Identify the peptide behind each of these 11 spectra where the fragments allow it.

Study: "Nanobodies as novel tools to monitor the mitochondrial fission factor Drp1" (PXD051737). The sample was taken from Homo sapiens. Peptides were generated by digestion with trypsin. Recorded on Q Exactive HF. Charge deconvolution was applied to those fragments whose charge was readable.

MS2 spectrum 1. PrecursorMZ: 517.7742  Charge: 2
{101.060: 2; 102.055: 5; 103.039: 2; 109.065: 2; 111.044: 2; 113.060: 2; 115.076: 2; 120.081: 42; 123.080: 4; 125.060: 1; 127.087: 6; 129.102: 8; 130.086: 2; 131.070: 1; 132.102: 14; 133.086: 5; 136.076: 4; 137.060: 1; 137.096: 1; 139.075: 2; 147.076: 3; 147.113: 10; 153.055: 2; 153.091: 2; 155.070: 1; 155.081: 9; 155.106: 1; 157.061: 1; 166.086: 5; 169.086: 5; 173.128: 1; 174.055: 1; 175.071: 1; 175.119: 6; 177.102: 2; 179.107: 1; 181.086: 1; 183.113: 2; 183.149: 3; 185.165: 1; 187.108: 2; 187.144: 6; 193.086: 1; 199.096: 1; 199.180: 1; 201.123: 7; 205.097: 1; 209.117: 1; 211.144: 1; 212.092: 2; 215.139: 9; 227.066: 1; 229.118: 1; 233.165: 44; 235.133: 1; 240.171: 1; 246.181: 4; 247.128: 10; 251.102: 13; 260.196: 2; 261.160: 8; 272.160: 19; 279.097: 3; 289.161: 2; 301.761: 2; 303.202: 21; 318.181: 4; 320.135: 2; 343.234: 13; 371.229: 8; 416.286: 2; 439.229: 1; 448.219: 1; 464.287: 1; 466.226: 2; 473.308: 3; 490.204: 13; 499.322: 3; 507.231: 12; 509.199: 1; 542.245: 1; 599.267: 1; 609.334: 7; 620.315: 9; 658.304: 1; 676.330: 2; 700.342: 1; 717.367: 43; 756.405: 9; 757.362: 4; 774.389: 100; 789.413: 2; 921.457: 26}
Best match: IFGPIW[Dioxidation]NR
Confidence in the match: probable
Precursor error: -0.6 ppm | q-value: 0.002 | Protein match: Glucose-6-phosphate 1-dehydrogenase (G6PD, P11413) | Protein's organism: Homo sapiens | Neutral mass: 1033.534 Da
What each peak is:
mz,ion
175.119,y1
289.161,y2
507.231,y3
620.315,y4
717.367,y5
774.389,y6
921.457,y7
261.160,b2
318.181,b3
490.204,y3-NH3
700.342,y5-NH3
757.362,y6-NH3
233.165,a2
127.087,internal GP-CO
155.081,internal GP
177.102,internal FG-CO
183.149,internal PI-CO
205.097,internal FG
211.144,internal PI
120.081,Imm-F

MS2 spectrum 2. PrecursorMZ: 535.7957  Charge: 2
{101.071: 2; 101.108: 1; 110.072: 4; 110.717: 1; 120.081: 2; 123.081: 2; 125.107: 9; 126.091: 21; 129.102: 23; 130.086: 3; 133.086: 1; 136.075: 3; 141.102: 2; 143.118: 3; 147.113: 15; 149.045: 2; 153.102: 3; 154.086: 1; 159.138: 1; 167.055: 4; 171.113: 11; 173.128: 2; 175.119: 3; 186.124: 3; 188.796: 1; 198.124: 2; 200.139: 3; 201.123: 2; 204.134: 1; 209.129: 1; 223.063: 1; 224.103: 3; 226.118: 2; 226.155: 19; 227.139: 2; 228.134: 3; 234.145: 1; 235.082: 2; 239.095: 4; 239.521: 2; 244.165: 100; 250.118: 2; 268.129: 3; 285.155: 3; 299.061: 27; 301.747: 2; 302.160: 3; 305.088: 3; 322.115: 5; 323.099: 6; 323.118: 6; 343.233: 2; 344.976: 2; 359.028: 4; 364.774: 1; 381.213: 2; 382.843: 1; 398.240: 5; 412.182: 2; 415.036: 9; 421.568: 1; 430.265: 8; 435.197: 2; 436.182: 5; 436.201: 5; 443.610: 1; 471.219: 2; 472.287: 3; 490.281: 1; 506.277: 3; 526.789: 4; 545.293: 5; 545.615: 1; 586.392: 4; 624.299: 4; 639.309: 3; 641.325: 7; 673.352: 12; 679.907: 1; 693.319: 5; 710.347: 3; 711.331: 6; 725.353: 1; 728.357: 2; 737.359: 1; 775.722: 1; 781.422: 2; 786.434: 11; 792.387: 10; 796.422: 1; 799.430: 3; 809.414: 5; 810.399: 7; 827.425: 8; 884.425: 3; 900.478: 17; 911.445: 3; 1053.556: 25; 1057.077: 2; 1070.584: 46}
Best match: [Acetyl]-KNIQDSVPK
Confidence in the match: probable
Precursor error: +0.1 ppm | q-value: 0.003 | Protein match: Dynamin-1-like protein (DNM1L, O00429) | Protein's organism: Homo sapiens | Neutral mass: 1069.577 Da
What each peak is:
mz,ion
147.113,y1
244.165,y2
343.233,y3
430.265,y4
545.293,y5
673.352,y6
786.434,y7
900.478,y8
171.113,b1
285.155,b2
398.240,b3
641.325,b5
728.357,b6
827.425,b7
129.102,y1-H2O
130.086,y1-NH3
226.155,y2-H2O
227.139,y2-NH3
268.129,b2-NH3
381.213,b3-NH3
624.299,b5-NH3
710.347,b6-H2O
711.331,b6-NH3
809.414,b7-H2O
810.399,b7-NH3
143.118,a1
799.430,a7
526.789,precursor-H2O^2+
1070.584,precursor
200.139,internal NI-CO
228.134,internal NI
471.219,internal NIQD
101.071,Imm-Q
101.108,Imm-K

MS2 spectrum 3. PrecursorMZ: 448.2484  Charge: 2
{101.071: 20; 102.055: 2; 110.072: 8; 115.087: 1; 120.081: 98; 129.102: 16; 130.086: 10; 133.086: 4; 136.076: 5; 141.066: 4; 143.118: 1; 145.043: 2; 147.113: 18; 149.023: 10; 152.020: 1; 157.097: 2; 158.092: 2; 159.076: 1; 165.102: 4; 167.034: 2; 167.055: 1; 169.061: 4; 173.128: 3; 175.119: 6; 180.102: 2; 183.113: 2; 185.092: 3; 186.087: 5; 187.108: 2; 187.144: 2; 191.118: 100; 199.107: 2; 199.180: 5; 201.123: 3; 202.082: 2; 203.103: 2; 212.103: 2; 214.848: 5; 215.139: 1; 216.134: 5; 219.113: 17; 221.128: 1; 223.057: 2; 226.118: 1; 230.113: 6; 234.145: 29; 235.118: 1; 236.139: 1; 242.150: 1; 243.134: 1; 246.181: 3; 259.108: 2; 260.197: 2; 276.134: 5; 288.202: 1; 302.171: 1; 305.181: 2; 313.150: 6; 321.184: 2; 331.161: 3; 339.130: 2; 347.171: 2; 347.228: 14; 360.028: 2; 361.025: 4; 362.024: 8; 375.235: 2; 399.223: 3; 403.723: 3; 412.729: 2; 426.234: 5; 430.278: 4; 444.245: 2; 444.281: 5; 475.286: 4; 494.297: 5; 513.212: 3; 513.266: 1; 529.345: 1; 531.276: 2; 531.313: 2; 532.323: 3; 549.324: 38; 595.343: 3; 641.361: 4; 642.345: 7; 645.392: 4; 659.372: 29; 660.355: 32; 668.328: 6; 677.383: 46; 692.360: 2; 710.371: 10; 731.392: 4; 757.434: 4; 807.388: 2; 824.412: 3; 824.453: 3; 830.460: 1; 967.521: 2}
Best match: AFQTTISK
Confidence in the match: secure
Precursor error: +1.3 ppm | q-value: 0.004 | Protein match: Proteasome activator complex subunit 2 (PSME2, Q9UL46) | Protein's organism: Homo sapiens | Neutral mass: 894.482 Da
What each peak is:
mz,ion
147.113,y1
234.145,y2
347.228,y3
549.324,y5
677.383,y6
824.453,y7
412.729,y7^2+
219.113,b2
347.171,b3
129.102,y1-H2O
130.086,y1-NH3
216.134,y2-H2O
531.313,y5-H2O
659.372,y6-H2O
660.355,y6-NH3
403.723,y7-H2O^2+
191.118,a2
173.128,internal IS-CO
183.113,internal IS-H2O
185.092,internal TT-H2O
187.144,internal TI-CO
201.123,internal IS
203.103,internal TT
212.103,internal QT-H2O
215.139,internal TI
230.113,internal QT
276.134,internal FQ
302.171,internal TIS
313.150,internal QTT-H2O
331.161,internal QTT
444.245,internal QTTI
101.071,Imm-Q
120.081,Imm-F

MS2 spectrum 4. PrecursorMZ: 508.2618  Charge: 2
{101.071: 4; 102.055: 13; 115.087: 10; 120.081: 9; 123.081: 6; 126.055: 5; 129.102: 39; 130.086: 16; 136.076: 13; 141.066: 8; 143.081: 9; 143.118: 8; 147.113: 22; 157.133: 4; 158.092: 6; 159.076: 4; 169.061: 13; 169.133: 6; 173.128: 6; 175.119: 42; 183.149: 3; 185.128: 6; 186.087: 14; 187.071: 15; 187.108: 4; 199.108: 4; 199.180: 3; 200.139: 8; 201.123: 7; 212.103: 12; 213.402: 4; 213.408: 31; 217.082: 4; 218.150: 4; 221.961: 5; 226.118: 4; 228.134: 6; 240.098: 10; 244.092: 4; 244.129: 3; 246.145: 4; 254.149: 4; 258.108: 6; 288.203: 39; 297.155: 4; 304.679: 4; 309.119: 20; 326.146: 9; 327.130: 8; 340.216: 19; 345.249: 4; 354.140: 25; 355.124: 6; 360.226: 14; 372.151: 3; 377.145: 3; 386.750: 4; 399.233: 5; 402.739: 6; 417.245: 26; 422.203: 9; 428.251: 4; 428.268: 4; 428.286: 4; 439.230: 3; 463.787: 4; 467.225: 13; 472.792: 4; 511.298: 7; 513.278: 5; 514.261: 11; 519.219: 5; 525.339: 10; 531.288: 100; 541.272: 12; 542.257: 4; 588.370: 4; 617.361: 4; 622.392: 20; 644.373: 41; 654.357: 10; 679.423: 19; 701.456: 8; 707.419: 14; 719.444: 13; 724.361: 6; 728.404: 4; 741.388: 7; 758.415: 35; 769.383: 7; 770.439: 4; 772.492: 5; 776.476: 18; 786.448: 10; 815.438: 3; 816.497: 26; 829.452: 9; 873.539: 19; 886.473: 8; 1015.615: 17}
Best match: Q[Deamidated]GANINEIR
Confidence in the match: secure
Precursor error: -0.4 ppm | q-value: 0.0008 | Protein match: Poly(rC)-binding protein 1 (PCBP1, Q15365) | Protein's organism: Homo sapiens | Neutral mass: 1014.509 Da
What each peak is:
mz,ion
175.119,y1
288.203,y2
417.245,y3
531.288,y4
644.373,y5
758.415,y6
829.452,y7
886.473,y8
187.071,b2
258.108,b3
372.151,b4
158.092,y1-NH3
399.233,y3-H2O
513.278,y4-H2O
514.261,y4-NH3
741.388,y6-NH3
169.061,b2-H2O
240.098,b3-H2O
354.140,b4-H2O
355.124,b4-NH3
467.225,b5-H2O
102.055,a1
159.076,a2

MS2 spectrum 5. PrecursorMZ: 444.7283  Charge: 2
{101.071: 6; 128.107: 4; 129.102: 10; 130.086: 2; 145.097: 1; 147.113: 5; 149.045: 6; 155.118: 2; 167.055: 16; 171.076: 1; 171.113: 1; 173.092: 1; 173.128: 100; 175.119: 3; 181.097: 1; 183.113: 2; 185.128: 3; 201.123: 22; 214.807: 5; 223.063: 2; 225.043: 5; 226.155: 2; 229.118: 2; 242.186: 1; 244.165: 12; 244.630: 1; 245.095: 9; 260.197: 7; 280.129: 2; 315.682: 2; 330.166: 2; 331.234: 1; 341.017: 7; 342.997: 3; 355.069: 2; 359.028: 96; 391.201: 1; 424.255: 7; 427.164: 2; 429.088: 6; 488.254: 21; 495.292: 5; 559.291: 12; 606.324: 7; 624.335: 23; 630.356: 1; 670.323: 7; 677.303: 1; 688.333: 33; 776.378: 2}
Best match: TVEAPM[Oxidation]PK
Confidence in the match: secure
Precursor error: -0.2 ppm | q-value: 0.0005 | Protein match: Heat shock protein beta-1 (HSPB1, P04792) | Protein's organism: Homo sapiens | Neutral mass: 887.442 Da
What each peak is:
mz,ion
147.113,y1
244.165,y2
391.201,y3
488.254,y4
244.630,y4^2+
559.291,y5
688.333,y6
201.123,b2
330.166,b3
129.102,y1-H2O
130.086,y1-NH3
226.155,y2-H2O
424.255,y4-CH4SO
495.292,y5-CH4SO
624.335,y6-CH4SO
670.323,y6-H2O
183.113,b2-H2O
173.128,a2
229.118,internal VE
245.095,internal PM[Oxidation]

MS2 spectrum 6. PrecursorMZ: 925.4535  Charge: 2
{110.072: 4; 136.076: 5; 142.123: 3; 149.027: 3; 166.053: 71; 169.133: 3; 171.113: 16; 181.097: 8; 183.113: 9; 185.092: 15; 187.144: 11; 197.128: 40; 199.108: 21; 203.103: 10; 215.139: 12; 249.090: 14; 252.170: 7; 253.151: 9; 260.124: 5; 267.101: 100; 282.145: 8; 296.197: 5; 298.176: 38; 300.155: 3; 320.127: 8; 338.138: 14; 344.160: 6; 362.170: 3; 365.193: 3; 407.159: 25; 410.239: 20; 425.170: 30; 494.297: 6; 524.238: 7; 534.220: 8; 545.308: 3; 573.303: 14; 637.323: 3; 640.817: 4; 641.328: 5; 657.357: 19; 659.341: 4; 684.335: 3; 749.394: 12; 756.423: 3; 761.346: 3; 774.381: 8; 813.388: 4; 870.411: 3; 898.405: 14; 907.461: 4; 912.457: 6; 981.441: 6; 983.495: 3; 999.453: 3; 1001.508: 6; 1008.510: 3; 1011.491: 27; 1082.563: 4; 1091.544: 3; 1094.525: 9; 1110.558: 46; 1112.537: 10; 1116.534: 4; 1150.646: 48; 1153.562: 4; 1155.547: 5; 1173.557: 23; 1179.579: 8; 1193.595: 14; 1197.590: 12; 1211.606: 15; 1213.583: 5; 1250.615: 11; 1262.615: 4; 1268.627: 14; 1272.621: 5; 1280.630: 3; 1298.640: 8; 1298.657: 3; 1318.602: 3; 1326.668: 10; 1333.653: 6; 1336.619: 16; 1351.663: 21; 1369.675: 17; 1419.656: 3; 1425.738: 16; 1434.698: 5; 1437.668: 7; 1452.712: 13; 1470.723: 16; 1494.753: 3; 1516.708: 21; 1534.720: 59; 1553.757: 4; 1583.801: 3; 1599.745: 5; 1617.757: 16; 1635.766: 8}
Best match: LTTPTYGDLNHLVSATM[Oxidation]
Confidence in the match: secure
Precursor error: -0.2 ppm | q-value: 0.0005 | Neutral mass: 1848.892 Da
What each peak is:
mz,ion
166.053,y1
267.101,y2
338.138,y3
425.170,y4
524.238,y5
637.323,y6
774.381,y7
1001.508,y9
1116.534,y10
1173.557,y11
1336.619,y12
1437.668,y13
1534.720,y14
1635.766,y15
215.139,b2
1213.583,b11
1326.668,b12
1425.738,b13
1583.801,b15
203.103,y2-CH4SO
249.090,y2-H2O
320.127,y3-H2O
407.159,y4-H2O
870.411,y8-H2O
983.495,y9-H2O
1155.547,y11-H2O
1272.621,y12-CH4SO
1318.602,y12-H2O
1419.656,y13-H2O
1470.723,y14-CH4SO
1516.708,y14-H2O
1617.757,y15-H2O
197.128,b2-H2O
298.176,b3-H2O
659.341,b6-H2O
1494.753,b14-H2O
187.144,a2
171.113,internal TP-CO
181.097,internal TP-H2O
199.108,internal TP
260.124,internal SAT
282.145,internal TTP-H2O
300.155,internal TTP
344.160,internal PTY-H2O
362.170,internal PTY
365.193,internal LNH
534.220,internal PTYGD
110.072,Imm-H
136.076,Imm-Y

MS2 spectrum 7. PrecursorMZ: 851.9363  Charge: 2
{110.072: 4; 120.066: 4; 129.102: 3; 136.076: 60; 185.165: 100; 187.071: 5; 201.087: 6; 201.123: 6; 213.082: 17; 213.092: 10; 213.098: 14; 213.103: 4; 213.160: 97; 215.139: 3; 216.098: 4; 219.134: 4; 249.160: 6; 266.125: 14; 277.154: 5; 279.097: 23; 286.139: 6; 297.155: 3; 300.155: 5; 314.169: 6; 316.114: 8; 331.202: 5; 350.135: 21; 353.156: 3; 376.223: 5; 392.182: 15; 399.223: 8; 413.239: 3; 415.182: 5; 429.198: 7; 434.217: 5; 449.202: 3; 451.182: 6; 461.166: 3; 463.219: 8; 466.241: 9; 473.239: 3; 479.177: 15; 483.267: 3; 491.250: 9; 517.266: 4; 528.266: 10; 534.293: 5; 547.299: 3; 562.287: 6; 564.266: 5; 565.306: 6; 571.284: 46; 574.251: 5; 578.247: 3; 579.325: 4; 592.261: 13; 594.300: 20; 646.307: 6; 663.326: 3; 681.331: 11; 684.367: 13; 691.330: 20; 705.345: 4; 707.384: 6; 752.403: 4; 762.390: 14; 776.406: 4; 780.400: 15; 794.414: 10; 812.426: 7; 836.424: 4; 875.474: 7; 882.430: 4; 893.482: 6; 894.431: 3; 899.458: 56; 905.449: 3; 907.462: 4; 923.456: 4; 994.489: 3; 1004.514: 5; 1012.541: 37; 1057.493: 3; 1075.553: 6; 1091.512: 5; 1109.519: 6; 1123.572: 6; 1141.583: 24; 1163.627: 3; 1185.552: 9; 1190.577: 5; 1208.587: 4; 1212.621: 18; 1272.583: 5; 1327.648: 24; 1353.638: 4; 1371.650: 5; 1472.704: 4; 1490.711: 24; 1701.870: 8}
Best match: VLYDAEISQIHQSVT
Confidence in the match: secure
Precursor error: +0.4 ppm | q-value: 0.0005 | Protein match: Keratin, type II cytoskeletal 2 epidermal (KRT2, P35908) | Protein's organism: Homo sapiens | Neutral mass: 1701.858 Da
What each peak is:
mz,ion
120.066,y1
219.134,y2
571.284,y5
684.367,y6
812.426,y7
899.458,y8
1012.541,y9
1141.583,y10
1212.621,y11
1327.648,y12
1490.711,y13
213.160,b2
376.223,b3
491.250,b4
562.287,b5
691.330,b6
201.123,y2-H2O
794.414,y7-H2O
882.430,y8-NH3
1123.572,y10-H2O
1472.704,y13-H2O
473.239,b4-H2O
185.165,a2
534.293,a5
187.071,internal DA
201.087,internal AE
216.098,internal SQ
249.160,internal LY-CO
266.125,internal HQ
277.154,internal LY
279.097,internal YD
314.169,internal AEI
316.114,internal DAE
350.135,internal YDA
353.156,internal HQS
392.182,internal LYD
429.198,internal DAEI
463.219,internal LYDA
466.241,internal SQIH
479.177,internal YDAE
110.072,Imm-H
136.076,Imm-Y

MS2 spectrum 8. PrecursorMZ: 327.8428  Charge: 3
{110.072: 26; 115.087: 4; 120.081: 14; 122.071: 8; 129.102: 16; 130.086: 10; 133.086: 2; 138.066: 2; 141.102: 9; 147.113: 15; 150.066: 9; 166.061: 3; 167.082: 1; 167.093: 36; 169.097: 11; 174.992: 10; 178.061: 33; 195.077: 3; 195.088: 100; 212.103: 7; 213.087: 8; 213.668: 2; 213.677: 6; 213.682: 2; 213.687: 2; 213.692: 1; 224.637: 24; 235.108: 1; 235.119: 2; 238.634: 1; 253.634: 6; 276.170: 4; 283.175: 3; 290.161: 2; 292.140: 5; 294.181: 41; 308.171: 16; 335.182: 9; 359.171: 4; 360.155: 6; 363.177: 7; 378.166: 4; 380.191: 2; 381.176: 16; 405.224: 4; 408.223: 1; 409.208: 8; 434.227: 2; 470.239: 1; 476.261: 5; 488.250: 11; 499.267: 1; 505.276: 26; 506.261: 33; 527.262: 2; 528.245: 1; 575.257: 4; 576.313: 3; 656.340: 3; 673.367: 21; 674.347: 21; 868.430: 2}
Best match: IGHPAPN[Deamidated]FK
Confidence in the match: secure
Precursor error: -1.4 ppm | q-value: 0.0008 | Protein match: Peroxiredoxin-1 (PRDX1, Q06830) | Protein's organism: Homo sapiens | Neutral mass: 980.507 Da
What each peak is:
mz,ion
147.113,y1
294.181,y2
409.208,y3
506.261,y4
253.634,y4^2+
674.347,y6
868.430,y8
308.171,b3
405.224,b4
476.261,b5
238.634,b5^2+
129.102,y1-H2O
130.086,y1-NH3
276.170,y2-H2O
488.250,y4-H2O
290.161,b3-H2O
292.140,internal GHP
360.155,internal PN[Deamidated]F
363.177,internal GHPA
381.176,internal PAPN[Deamidated]
528.245,internal PAPN[Deamidated]F
110.072,Imm-H
120.081,Imm-F

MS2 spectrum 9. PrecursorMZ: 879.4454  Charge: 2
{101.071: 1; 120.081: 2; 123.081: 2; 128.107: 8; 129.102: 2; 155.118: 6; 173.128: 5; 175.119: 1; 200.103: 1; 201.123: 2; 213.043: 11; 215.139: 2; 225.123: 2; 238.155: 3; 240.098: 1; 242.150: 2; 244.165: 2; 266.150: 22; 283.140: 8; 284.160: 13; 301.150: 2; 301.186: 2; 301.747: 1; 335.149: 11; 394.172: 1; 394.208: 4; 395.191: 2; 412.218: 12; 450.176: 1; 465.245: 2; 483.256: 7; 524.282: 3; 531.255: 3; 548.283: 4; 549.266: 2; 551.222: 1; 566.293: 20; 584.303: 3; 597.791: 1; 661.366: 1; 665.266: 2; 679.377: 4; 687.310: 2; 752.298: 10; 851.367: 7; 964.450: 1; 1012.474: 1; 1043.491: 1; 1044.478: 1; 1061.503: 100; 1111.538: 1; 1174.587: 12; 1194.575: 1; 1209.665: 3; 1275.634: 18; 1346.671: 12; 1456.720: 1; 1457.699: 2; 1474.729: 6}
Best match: [Acetyl]-LQQATLPIVSNTDC[Carbamidomethyl]R
Confidence in the match: favoured
Neutral mass: 1756.876 Da
What each peak is:
mz,ion
175.119,y1
335.149,y2
450.176,y3
551.222,y4
665.266,y5
752.298,y6
851.367,y7
964.450,y8
1061.503,y9
531.255,y9^2+
1174.587,y10
1275.634,y11
1346.671,y12
1474.729,y13
284.160,b2
412.218,b3
483.256,b4
584.303,b5
1043.491,y9-H2O
1044.478,y9-NH3
1456.720,y13-H2O
1457.699,y13-NH3
266.150,b2-H2O
394.208,b3-H2O
395.191,b3-NH3
465.245,b4-H2O
566.293,b5-H2O
679.377,b6-H2O
128.107,a1
200.103,internal QA
215.139,internal TL
283.140,internal QAT-H2O
301.150,internal QAT
101.071,Imm-Q

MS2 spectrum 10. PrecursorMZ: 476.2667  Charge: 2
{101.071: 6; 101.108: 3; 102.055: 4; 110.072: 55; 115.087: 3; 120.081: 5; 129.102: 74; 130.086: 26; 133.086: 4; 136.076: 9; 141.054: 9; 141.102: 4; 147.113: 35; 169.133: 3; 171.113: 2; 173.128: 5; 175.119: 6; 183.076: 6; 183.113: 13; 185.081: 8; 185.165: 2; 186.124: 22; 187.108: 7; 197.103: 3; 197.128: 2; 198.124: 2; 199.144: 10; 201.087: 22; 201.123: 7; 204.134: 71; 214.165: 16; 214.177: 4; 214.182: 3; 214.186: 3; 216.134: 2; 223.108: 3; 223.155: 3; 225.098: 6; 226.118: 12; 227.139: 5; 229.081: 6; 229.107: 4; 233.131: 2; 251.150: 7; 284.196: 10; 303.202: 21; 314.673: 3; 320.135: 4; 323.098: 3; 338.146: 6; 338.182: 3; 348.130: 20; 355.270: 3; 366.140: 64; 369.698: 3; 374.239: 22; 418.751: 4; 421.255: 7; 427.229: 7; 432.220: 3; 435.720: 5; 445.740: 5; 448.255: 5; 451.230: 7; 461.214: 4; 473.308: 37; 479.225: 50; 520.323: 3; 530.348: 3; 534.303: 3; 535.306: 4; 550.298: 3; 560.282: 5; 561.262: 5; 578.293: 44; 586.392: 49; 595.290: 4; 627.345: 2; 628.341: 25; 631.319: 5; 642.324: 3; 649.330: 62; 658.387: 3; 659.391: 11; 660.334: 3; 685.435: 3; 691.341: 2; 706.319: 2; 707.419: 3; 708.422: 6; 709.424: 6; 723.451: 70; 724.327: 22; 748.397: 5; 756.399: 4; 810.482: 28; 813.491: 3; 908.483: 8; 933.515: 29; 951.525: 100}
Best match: [Delta:H(2)C(2)]-SDHIVVQK
Confidence in the match: probable
Precursor error: +0.3 ppm | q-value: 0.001 | Protein match: AP-3 complex subunit beta-2 (AP3B2, Q13367) | Protein's organism: Homo sapiens | Neutral mass: 950.519 Da
What each peak is:
mz,ion
147.113,y1
374.239,y3
473.308,y4
586.392,y5
723.451,y6
229.081,b2
366.140,b3
479.225,b4
578.293,b5
129.102,y1-H2O
130.086,y1-NH3
348.130,b3-H2O
461.214,b4-H2O
560.282,b5-H2O
201.087,a2
338.146,a3
451.230,a4
550.298,a5
951.525,precursor
101.071,Imm-Q
101.108,Imm-K
110.072,Imm-H

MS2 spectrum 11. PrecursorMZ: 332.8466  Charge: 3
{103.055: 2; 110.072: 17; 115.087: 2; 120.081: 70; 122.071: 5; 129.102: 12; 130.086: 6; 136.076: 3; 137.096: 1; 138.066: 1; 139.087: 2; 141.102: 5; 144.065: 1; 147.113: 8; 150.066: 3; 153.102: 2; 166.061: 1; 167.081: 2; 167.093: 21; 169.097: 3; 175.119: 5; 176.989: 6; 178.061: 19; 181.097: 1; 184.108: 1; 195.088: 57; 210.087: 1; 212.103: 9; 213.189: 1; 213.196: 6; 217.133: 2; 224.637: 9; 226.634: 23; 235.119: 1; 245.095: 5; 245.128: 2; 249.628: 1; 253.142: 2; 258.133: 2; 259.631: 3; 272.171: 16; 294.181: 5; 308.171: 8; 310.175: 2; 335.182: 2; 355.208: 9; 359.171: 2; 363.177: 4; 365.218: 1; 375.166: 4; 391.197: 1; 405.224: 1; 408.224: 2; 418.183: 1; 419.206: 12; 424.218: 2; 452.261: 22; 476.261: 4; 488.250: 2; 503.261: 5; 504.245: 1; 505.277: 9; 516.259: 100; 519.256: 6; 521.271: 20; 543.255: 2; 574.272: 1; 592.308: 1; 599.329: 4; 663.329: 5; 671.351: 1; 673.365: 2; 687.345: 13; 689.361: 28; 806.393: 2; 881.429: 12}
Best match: IGHPAP[Oxidation]NFK
Confidence in the match: favoured
Neutral mass: 995.518 Da
What each peak is:
mz,ion
147.113,y1
294.181,y2
408.224,y3
521.271,y4
592.308,y5
689.361,y6
308.171,b3
405.224,b4
476.261,b5
129.102,y1-H2O
130.086,y1-NH3
391.197,y3-NH3
503.261,y4-H2O
504.245,y4-NH3
153.102,b2-H2O
363.177,internal GHPA
375.166,internal P[Oxidation]NF
419.206,internal HPAP[Oxidation]
543.255,internal PAP[Oxidation]NF
110.072,Imm-H
120.081,Imm-F